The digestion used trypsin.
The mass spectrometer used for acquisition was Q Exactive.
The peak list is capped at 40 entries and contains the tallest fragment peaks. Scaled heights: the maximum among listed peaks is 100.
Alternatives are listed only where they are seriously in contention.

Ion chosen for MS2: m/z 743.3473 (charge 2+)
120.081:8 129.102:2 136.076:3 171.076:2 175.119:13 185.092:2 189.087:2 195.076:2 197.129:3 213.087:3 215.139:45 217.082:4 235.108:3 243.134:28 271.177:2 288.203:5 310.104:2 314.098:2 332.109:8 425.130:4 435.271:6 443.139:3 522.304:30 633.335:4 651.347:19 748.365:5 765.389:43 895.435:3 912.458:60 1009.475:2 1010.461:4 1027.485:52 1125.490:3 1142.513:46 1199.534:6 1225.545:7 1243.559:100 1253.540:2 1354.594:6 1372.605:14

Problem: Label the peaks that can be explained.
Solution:
175.12 y1
288.20 y2
435.27 y3
522.30 y4
651.35 y5
765.39 y6
912.46 y7
1027.49 y8
1142.51 y9
1243.56 y10
1372.61 y11
243.13 b2
271.18 y2-17
633.34 y5-18
748.37 y6-17
895.44 y7-17
1009.48 y8-18
1010.46 y8-17
1125.49 y9-17
1225.55 y10-18
1354.59 y11-18
215.14 a2
189.09 TD-28 internal
217.08 TD internal
235.11 SF internal
314.10 TDD-18 internal
332.11 TDD internal
120.08 imm F

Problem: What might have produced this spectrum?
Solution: LETDDFNESFIR
ID confidence: confident, 99%
Not ruled out: n/a

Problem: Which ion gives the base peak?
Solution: It is y10 at m/z 1243.559: the last 10 residues (TDDFNESFIR), charge 1+.

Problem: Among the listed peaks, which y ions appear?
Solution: y1, y2, y3, y4, y5, y6, y7, y8, y9, y10 and y11.